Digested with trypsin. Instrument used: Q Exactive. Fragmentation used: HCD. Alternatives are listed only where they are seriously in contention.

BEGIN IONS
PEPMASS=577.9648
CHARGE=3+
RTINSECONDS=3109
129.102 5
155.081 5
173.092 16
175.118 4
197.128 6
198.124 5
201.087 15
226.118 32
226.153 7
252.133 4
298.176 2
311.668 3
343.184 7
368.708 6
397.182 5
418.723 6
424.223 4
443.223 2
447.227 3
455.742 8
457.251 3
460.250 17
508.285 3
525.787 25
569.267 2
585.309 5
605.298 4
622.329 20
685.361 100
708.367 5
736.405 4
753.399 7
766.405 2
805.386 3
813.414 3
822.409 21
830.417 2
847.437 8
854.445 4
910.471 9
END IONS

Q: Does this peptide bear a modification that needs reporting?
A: No modification to report.

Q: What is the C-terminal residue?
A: R, that is, arginine.

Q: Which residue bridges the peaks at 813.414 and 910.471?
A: For a gap of 97.057, the match is proline (P), with residue mass 97.053.

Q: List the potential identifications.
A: AEPKPNANPQPQPTSR
Chance of being right: 99%
Other possibilities: n/a

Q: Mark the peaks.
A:
173.092	a2
175.118	y1
198.124	int(PQ-CO)
201.087	b2
226.118	int(PQ)
226.153	int(PK)
343.184	y6++
397.182	int(PNAN)
443.223	y4-NH3
447.227	y8-NH3++
455.742	y8++
460.250	y4
508.285	int(PKPNA)
605.298	y11++
622.329	int(PKPNAN)
685.361	y6
708.367	b7
766.405	y14++
805.386	b8-NH3
813.414	y7
822.409	b8
910.471	y8

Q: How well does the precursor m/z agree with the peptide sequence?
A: The calculated value is m/z 577.9639, and the resulting error is +1.5 ppm.

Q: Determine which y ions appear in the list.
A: y1, y4, y6, y7, y8, y11 and y14.